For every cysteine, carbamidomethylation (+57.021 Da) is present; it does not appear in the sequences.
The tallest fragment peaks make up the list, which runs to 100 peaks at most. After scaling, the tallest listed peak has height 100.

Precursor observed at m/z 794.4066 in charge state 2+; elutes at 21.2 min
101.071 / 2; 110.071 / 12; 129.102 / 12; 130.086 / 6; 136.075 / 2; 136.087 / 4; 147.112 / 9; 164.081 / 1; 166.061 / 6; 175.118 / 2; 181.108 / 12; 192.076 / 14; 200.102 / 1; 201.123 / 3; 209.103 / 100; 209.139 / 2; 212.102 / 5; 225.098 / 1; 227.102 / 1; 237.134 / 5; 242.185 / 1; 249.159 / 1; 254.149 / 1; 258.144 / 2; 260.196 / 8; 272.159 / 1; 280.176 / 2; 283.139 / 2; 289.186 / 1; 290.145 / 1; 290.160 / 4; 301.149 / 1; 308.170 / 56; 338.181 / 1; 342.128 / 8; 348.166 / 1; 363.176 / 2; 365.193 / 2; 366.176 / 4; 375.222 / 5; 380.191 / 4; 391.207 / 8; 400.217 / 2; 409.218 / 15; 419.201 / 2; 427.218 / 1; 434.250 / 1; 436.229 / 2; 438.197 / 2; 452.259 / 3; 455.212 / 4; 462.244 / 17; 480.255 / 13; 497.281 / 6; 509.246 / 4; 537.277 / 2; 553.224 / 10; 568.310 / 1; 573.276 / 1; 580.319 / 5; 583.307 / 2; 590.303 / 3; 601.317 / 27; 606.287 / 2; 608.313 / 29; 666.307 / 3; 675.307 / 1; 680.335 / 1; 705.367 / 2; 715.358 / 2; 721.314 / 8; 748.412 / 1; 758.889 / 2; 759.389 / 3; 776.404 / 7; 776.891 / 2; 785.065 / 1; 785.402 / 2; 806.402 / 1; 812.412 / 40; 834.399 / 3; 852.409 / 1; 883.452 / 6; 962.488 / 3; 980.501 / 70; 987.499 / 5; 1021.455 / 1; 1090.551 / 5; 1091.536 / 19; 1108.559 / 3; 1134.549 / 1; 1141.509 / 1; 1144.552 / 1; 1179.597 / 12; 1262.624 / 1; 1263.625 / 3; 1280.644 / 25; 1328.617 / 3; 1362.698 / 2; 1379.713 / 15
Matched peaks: y1 at 147.112; y2 at 260.196; y3 at 375.222; y5 at 601.317; y6 at 715.358; y7 at 812.412; y8 at 883.452; y9 at 980.501; y10 at 1108.559; y11 at 1179.597; y11^2 at 590.303; y12 at 1280.644; y13 at 1379.713; y14^2 at 758.889; b2 at 209.103; b3 at 308.170; b4 at 409.218; b5 at 480.255; b6 at 608.313; b7 at 705.367; b8 at 776.404; b10 at 987.499; b13 at 1328.617; y1-18 at 129.102; y1-17 at 130.086; y2-18 at 242.185; y5-18 at 583.307; y9-18 at 962.488; y10-18 at 1090.551; y10-17 at 1091.536; y12-18 at 1262.624; y12-17 at 1263.625; b3-18 at 290.160; b4-18 at 391.207; b5-18 at 462.244; b8-17^2 at 380.191; a2 at 181.108; a3 at 280.176; a5 at 452.259; a6 at 580.319; a8 at 748.412; precursor-18^2 at 785.402; int(AQ) at 200.102; int(VT) at 201.123; int(HV-28) at 209.139; int(PN) at 212.102; int(PE) at 227.102; int(HV) at 237.134; int(VTA-18) at 254.149; int(VTA) at 272.159; int(APN) at 283.139; int(TAQ) at 301.149; int(HVT) at 338.181; int(PED) at 342.128; int(VTAQ) at 400.217; int(PNPE) at 438.197; int(PEDL) at 455.212; int(PNPED) at 553.224; int(PAPNPE) at 606.287; int(PNPEDL) at 666.307; Q immonium at 101.071; H immonium at 110.071; y14^2 isotope at 759.389
Candidates:
1) AHVTAQPAPNPEDLK | very high, 99%
Mods: none | Chemical formula: C69H110N20O23 | Calculated mass: 1586.8053 Da | Share of listed intensity explained: 88% | Source protein: Alpha-2-macroglobulin (A2M, Q7SIH1) | Observed mass: 1586.799 Da

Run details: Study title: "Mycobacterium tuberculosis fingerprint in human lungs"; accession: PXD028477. Organisms in this study: Homo sapiens and Mycobacterium tuberculosis H37Rv. The sample: material: exhaled breath condensate; extract: total protein, trypsin digest. Protease used: trypsin. Acquisition was done on Q Exactive HF-X.